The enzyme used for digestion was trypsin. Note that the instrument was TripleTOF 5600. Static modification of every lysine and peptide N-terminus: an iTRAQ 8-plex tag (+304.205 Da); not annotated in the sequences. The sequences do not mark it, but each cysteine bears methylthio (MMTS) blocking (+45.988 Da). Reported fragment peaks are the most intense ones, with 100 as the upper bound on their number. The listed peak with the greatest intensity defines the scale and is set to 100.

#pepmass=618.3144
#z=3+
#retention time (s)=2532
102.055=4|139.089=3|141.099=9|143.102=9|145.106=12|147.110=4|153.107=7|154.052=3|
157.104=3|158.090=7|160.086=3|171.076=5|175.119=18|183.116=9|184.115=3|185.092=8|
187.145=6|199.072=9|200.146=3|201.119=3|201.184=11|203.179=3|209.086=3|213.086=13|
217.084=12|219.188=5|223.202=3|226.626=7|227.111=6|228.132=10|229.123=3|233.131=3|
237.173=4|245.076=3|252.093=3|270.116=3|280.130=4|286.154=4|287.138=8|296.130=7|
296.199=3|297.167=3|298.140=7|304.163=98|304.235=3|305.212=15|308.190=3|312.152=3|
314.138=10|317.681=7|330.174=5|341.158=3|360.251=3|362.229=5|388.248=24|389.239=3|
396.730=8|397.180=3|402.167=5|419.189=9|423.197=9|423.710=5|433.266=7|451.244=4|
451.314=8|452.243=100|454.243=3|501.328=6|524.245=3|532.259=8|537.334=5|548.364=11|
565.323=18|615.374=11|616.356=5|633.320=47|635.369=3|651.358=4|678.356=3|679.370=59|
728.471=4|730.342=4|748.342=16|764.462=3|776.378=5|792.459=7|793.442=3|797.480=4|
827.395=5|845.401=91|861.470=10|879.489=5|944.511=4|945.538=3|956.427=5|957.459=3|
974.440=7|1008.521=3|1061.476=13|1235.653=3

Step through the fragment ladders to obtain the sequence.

The precursor is at m/z 618.3144, its charge is 3+, and its neutral mass is 1851.921 Da.

y series, reading in from the C-terminus, initial value water plus a proton (19.018):
y1 175.119: +156.101 = R
y2 304.163: +129.044 = E
y3 419.189: +115.026 = D
y5 633.320: +214.131 = possibly L/I + T
y6 748.342: +115.022 = D
y7 845.401: +97.059 = P
y8 974.440: +129.039 = E
y9 1061.476: +87.036 = S
Between the last y ion and the whole peptide (MH+): 791.45 = an unresolved gap

b ions: N-terminus first, starting mass one proton (1.007):
b1 452.243: +451.236 = M(+15.99) with the terminal +304.21
b2 565.323: +113.080 = L/I
b3 679.370: +114.047 = N
b4 792.459: +113.089 = L/I
b5 879.489: +87.030 = S
b6 1008.521: +129.032 = E

Combined: M[Oxidation]LNLSEPD[gap 214.131]DER. These steps give only the mass of each gap. Read L as L or I.

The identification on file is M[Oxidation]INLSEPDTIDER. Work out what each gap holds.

TI weighs 214.132, for the gap of 214.131.
The peptide's calculated mass is 1851.919 Da.

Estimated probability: 99%
Fragment assignments: 102.06 Imm-E | 158.09 y(1)-17 | 175.12 y(1) | 185.09 PD-28 internal | 199.07 SE-18 internal | 213.09 PD internal | 217.08 SE internal | 228.13 IN internal | 245.08 DE internal | 286.15 y(2)-18 | 287.14 y(2)-17 | 304.16 y(2) | 305.21 intact tag | 402.17 y(3)-17 | 419.19 y(3) | 423.20 y(7)(2+) | 452.24 b(1) | 537.33 a(2) | 565.32 b(2) | 615.37 b(3)-64 | 633.32 y(5) | 679.37 b(3) | 730.34 y(6)-18 | 748.34 y(6) | 764.46 a(4) | 792.46 b(4) | 827.40 y(7)-18 | 845.40 y(7) | 861.47 b(5)-18 | 879.49 b(5) | 956.43 y(8)-18 | 974.44 y(8) | 1008.52 b(6) | 1061.48 y(9)